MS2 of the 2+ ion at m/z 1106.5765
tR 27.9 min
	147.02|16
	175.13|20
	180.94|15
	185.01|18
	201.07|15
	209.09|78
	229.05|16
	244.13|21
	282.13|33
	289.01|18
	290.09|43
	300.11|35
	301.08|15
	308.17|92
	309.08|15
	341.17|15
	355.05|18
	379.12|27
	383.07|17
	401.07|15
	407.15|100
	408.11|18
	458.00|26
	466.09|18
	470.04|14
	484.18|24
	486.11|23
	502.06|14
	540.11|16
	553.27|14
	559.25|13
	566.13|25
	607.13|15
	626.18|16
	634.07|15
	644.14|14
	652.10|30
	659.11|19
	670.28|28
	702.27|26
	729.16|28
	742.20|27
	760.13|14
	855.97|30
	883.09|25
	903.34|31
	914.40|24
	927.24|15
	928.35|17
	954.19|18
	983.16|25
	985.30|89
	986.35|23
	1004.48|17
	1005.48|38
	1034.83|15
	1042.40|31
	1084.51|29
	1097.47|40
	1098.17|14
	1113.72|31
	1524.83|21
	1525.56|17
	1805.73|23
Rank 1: HAVVPC[+57.0215]YGLTEAPDISTIIR
Est. probability: 99%
Mass error: +1.2 ppm; Intensity explained: 47%; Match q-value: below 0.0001; Measured neutral mass: 2211.138 Da; Residues the ladder does not order: H1-A2, P5-E11, P13-D14, I15-S16
Peak identities: 175.13 is y1, 180.94 is a2, 209.09 is b2, 290.09 is b3-H2O, 308.17 is b3, 379.12 is a4, 383.07 is y3-H2O, 401.07 is y3, 407.15 is b4, 408.11 is b4 isotope, 484.18 is y4-H2O, 486.11 is b5-H2O, 502.06 is y4, 702.27 is y6, 855.97 is b16++, 903.34 is y16++, 914.40 is y8, 985.30 is y9, 986.35 is y9 isotope, 1097.47 is prec-H2O++, 1805.73 is y16

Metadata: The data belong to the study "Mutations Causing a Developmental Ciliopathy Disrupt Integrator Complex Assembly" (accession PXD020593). The study covers Drosophila melanogaster and Homo sapiens. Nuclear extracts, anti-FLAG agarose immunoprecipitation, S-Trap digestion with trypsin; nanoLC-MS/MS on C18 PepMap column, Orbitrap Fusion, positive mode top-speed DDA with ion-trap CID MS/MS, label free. Sample details: strain: S2. Proteins were proteolysed with trypsin. The measurements were made on Orbitrap Fusion. Fragment tolerance: 0.5 m/z.